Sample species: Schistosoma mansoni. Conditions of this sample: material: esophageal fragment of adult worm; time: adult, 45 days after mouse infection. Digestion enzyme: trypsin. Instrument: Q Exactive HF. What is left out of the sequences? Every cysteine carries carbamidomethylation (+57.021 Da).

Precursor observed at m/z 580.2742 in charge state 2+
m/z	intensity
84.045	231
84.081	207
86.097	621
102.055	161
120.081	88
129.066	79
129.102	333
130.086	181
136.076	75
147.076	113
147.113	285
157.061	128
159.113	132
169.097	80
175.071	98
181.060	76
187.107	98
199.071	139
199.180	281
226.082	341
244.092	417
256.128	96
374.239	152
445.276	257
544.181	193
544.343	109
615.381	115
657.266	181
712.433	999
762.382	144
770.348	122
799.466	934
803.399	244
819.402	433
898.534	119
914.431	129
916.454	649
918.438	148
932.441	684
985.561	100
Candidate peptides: {"ENPGNCDLIK": "fairly high"}
Elemental formula: C47H78N14O18S; Theoretical neutral mass: 1158.5339 Da; Bonds covered: 4 of 9; Protein: Glycos_transf_1 domain-containing protein (A0A5K4F0U1); Residues: 293-302; Protein's organism: Schistosoma mansoni
Peak identities: 147.11 y1 | 762.38 y6 | 819.40 y7 | 916.45 y8 | 244.09 b2 | 129.10 y1-H2O | 130.09 y1-NH3 | 226.08 b2-H2O | 102.06 a1 | 544.18 internal PGNCD | 657.27 internal PGNCDL | 84.05 Imm-E-H2O | 84.08 Imm-K-NH3 | 86.10 Imm-L/I